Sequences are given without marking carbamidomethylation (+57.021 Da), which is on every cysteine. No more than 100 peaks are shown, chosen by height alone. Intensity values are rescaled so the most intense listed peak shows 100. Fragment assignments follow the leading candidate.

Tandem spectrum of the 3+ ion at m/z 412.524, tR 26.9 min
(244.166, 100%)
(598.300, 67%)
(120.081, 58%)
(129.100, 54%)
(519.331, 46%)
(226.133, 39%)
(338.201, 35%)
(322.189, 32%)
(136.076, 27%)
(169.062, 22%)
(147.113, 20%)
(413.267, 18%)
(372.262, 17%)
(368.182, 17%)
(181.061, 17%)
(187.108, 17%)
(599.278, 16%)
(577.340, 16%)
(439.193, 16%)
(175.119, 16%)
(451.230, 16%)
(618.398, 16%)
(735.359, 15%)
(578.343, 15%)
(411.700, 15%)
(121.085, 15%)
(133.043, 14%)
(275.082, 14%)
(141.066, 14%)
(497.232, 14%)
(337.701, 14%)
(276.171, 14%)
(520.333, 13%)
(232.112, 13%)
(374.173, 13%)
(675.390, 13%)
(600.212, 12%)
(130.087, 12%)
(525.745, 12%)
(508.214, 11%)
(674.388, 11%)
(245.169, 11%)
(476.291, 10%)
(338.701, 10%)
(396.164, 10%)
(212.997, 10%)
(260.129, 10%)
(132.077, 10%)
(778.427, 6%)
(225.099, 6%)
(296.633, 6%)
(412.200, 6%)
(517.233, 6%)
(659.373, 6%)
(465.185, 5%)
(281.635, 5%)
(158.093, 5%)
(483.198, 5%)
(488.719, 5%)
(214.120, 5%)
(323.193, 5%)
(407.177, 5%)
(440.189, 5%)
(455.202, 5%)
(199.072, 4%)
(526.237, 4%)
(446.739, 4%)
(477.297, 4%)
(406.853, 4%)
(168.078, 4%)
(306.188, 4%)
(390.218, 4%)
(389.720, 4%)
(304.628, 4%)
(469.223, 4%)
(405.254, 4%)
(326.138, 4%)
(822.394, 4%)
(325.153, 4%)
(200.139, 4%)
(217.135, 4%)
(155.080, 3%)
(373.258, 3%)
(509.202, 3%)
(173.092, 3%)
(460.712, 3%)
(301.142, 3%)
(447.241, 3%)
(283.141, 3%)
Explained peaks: 175.119 is y1, 322.189 is y2, 451.230 is y3, 598.300 is y4, 735.359 is y5, 368.182 is y5 2+, 822.394 is y6, 497.232 is y8 2+, 525.745 is y9 2+, 488.719 is y8-NH3 2+, 517.233 is y9-NH3 2+, 168.078 is b2-H2O, 169.062 is b2-NH3, 225.099 is b3-H2O, 396.164 is b5-H2O, 483.198 is b6-H2O, 158.093 is a2, 406.853 is prec-NH3 3+, 120.081 is imm F, 121.085 is imm F isotope, 323.193 is y2 isotope
Top hit: QGGGNSHFEFR [near certain]
Modified residues: none | Bond coverage: 8 of 10 | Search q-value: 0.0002 | Organism: Brucella abortus | Order taken from the database: Q1-G2, G4-N5

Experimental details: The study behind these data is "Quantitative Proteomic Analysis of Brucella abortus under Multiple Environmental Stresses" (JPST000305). Sampled organism(s): Brucella abortus. Sample details: strain: 104-M; material: cells. Enzyme used for proteolysis: trypsin. For these measurements the instrument was Q Exactive.